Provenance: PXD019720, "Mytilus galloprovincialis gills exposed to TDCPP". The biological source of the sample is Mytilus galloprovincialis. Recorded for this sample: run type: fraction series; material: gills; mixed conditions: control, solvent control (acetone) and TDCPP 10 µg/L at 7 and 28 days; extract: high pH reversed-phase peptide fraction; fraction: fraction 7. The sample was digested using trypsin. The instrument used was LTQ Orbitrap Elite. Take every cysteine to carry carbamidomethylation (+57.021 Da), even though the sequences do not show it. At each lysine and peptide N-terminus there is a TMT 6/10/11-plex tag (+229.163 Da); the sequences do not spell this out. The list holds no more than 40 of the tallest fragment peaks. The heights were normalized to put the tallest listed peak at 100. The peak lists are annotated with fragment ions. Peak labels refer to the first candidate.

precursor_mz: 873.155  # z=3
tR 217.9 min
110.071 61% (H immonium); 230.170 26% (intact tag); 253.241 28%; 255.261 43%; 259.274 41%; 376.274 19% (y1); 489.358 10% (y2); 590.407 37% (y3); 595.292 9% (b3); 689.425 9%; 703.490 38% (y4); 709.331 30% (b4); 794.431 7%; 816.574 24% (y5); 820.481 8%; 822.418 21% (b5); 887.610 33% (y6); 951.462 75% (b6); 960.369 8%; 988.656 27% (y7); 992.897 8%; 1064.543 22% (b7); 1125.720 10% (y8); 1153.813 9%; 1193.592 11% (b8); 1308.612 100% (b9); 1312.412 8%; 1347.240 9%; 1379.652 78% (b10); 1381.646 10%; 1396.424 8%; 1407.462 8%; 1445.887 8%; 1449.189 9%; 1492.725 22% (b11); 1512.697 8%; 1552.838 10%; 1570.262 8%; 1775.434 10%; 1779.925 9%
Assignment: YSDNLELEDAIHTAILTLK
Certainty: very high
Alternative assignments: none in contention
Modifications: only the fixed ones; Chemical formula: C112[13C]8H195N25[15N]2O37; Backbone bonds with an ion: 16 of 18; Protein: Proteasome subunit alpha type-2 (MGAL_10B088787, A0A8B6EMV2); Location: 183-201; Organism: Mytilus galloprovincialis; Measured neutral mass: 2616.443 Da